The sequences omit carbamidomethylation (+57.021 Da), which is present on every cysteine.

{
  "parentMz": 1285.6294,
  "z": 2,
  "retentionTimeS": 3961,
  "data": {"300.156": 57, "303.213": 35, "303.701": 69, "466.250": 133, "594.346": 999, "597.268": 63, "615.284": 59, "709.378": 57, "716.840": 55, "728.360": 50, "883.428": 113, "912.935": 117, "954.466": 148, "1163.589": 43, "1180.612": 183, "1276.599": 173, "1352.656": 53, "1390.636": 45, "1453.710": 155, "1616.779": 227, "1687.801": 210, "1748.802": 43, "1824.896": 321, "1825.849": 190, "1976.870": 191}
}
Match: EGLMTTIHAYTGDQMVLDGPHRK [99%]
Theoretical neutral mass: 2569.2417 Da
Precursor error: +1.0 ppm
Explained intensity: 87%
Backbone bonds with an ion: 11 of 22
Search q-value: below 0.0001
Organism: Streptococcus mutans
Order not shown by the fragments: E1-L3, M4-I7, G12-D13, Q14-V16, G19-H21, R22-K23
Peaks accounted for: 300.156 b3+ | 303.213 y2+ | 594.346 y5+ | 615.284 b6-H2O+ | 709.378 y6+ | 728.360 b7-H2O+ | 883.428 b8+ | 912.935 y16++ | 954.466 b9+ | 1163.589 y10-NH3+ | 1180.612 y10+ | 1276.599 p-H2O++ | 1352.656 y12+ | 1390.636 b13+ | 1453.710 y13+ | 1616.779 y14+ | 1687.801 y15+ | 1748.802 b16+ | 1824.896 y16+ | 1976.870 b18+

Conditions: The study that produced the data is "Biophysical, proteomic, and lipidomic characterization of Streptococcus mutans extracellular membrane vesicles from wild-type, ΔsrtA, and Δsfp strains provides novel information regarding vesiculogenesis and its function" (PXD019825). Biological source: Streptococcus mutans serotype C. The peptides come from proteins digested with trypsin. MS used: Q Exactive HF.